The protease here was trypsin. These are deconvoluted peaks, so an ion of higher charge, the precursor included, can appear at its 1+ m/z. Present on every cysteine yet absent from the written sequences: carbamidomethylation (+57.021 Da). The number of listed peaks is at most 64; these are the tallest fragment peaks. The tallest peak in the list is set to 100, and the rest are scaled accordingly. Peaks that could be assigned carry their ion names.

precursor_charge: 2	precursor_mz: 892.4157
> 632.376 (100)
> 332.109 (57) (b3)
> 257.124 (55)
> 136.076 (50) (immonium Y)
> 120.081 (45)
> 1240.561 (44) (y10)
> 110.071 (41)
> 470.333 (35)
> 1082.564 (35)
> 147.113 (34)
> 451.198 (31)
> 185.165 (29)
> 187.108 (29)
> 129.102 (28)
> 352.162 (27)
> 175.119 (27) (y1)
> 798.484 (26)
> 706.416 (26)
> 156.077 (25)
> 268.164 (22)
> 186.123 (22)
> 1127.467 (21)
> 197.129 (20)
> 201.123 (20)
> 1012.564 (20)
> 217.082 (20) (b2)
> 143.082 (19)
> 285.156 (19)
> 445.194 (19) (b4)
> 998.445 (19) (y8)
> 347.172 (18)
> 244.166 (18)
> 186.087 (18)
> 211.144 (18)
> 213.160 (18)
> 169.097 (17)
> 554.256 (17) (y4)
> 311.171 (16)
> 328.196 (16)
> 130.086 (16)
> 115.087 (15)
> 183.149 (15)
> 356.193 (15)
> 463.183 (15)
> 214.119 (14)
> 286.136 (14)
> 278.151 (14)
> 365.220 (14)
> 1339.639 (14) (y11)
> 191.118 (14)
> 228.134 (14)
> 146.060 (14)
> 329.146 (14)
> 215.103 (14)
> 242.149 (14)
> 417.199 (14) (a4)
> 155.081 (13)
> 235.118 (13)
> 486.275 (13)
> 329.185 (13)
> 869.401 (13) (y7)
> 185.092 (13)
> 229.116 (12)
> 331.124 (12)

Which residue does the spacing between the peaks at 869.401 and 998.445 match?
The observed gap, 129.044, agrees with the residue mass of glutamate (E), 129.043.

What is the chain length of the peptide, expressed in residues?
Peptide length = 15 residues.

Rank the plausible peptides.
TDDLVIEEISDYESR
Confidence in the match: 0.99

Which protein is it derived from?
Uncharacterized protein LOC118274016 isoform X1 (LOC118274016, A0A9R0ENR2, Spodoptera frugiperda), residues 655 to 669; it is shared, with other genes numbering 1.

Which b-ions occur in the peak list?
b2, b3 and b4.